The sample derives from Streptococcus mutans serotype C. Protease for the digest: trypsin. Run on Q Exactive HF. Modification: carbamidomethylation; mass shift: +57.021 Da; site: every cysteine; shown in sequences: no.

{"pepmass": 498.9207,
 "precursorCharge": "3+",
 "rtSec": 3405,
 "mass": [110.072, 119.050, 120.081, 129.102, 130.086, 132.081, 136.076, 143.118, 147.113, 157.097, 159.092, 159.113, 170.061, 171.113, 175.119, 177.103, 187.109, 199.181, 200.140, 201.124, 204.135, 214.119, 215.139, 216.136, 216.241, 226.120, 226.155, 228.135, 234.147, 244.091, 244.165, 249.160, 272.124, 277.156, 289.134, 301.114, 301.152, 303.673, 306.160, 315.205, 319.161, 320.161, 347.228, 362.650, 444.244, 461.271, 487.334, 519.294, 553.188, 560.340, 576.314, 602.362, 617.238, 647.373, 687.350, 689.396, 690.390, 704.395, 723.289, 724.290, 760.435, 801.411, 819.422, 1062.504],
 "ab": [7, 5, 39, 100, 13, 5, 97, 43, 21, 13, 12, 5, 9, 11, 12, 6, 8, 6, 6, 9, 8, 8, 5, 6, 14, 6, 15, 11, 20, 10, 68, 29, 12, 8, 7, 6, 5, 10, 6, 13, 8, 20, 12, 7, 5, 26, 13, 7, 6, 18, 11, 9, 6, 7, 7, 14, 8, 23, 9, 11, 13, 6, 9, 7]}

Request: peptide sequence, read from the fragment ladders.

The precursor's neutral mass is 1493.740 Da, given m/z 498.9207 and charge 3+.

Reading the y ions from the C-terminus, with water plus a proton (19.018) as the start:
y1 147.113: +128.095 = K
y2 234.147: +87.034 = S
y3 347.228: +113.081 = L/I
y4 461.271: +114.043 = N
y5 560.340: +99.069 = V
y6 647.373: +87.033 = S
y7 704.395: +57.022 = G
y8 819.422: +115.027 = D
y10 1062.504: +243.082 = a gap consistent with D + Q, or E + N, or G + W
Step from the last y ion to MH+: 432.24 = an unresolved gap

b series read N-terminus first; origin at a proton (1.007):
b? 157.097: +156.090 = a gap consistent with R, or G + V
b? 320.161: +163.064 = Y

Given the precursor mass, the b ion at 320.161 and the y ion at 1062.504 break bonds that are 113.09 apart: L/I

That gives (156.090 Da)YL(243.082 Da)DGSVNLSK; these steps do not settle the rest. L is written for L/I.

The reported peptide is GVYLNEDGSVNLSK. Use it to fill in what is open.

156.090 = GV (calculated 156.090)
243.082 = NE (calculated 243.086)
Its calculated mass is 1493.736 Da, and the precursor gives 1493.740.

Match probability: 0.99
Interpreted peaks: 129.102 [a2]; 130.086 [y1-NH3]; 136.076 [imm. Y]; 147.113 [y1]; 157.097 [b2]; 159.113 [int SV-CO]; 187.109 [int SV]; 200.140 [int LN-CO]; 201.124 [int LS]; 214.119 [int VN]; 216.136 [y2-H2O]; 228.135 [int LN]; 234.147 [y2]; 244.091 [int NE]; 249.160 [int YL-CO]; 277.156 [int YL]; 301.152 [int SVN]; 320.161 [b3]; 347.228 [y3]; 444.244 [y4-NH3]; 461.271 [y4]; 560.340 [y5]; 647.373 [y6]; 704.395 [y7]; 801.411 [y8-H2O]; 819.422 [y8]; 1062.504 [y10]